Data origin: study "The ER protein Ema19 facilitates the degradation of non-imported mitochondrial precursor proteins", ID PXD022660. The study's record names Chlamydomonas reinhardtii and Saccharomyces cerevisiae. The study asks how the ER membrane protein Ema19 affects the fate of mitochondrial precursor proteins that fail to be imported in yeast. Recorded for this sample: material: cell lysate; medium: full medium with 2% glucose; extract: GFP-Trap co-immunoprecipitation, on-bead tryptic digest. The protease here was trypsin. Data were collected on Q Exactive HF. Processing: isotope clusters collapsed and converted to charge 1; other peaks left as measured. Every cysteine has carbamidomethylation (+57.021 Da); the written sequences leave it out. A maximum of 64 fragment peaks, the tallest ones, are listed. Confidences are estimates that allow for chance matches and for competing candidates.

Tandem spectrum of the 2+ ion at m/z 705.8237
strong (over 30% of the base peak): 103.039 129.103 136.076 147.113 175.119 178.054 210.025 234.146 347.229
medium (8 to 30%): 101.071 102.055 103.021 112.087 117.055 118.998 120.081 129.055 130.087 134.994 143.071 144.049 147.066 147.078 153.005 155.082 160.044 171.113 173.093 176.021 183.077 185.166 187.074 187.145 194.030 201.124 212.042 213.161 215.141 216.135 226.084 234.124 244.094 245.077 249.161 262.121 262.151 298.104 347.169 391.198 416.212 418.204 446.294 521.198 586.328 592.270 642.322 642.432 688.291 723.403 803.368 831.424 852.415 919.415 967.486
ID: EADENENYVISK
Probability: 90%
PTMs: none; Chemical formula: C59H91N15O25; Calculated mass: 1409.6311 Da; Precursor error: +1.3 ppm; Bond coverage: 5 of 11; Source protein: Transcription factor TFIIIB component B'' (BDP1, P46678); Taxon: Saccharomyces cerevisiae; Residues whose order the peaks leave open: E1-E6, N7-Y8
Fragment assignments:
  102.055 a1
  129.103 y1-H2O
  130.087 y1-NH3
  136.076 imm(Y)
  147.113 y1
  173.093 a2
  183.077 b2-H2O
  216.135 y2-H2O
  234.146 y2
  298.104 b3-H2O
  347.229 y3
  446.294 y4
  521.198 internal NENY
  723.403 y6